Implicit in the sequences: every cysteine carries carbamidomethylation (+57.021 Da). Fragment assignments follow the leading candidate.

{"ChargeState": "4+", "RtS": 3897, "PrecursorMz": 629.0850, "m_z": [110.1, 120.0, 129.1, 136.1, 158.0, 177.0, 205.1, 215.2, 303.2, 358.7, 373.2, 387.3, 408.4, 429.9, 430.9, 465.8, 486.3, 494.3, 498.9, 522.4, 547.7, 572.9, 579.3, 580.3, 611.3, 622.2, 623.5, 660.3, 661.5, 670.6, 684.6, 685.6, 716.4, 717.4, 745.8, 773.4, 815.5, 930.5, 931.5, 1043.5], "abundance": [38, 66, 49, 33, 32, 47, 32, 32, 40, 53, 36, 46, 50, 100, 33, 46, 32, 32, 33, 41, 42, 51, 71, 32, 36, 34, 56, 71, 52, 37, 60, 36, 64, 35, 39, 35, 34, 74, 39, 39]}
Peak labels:
H immonium 110.1
F immonium 120.0
a1 129.1
y2 303.2
b6++ 387.3
y4 579.3
y4 13C 580.3
b5 660.3
y5 716.4
y5 13C 717.4
b6 773.4
y6 815.5
y7 930.5
y7 13C 931.5
y8 1043.5
Potential peptides:
#1 RMEKDLLELQTLIDVHFEQR, very likely, 90%
Calculated monoisotopic mass: 2512.3108 Da | Mass error: +0.0 ppm | Intensity explained: 41% | Backbone bonds with an ion: 8 of 19 | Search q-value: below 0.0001 | Protein: Troponin T, slow skeletal muscle (Tnnt1, O88346) | Order not shown by the fragments: R1-D5, L7-L12, F17-E18, Q19-R20

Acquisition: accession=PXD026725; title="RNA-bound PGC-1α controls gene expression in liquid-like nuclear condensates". Taxonomy: Mus musculus. Proteolysis: trypsin. Fragments were measured at unit resolution, so match them within 0.5 m/z.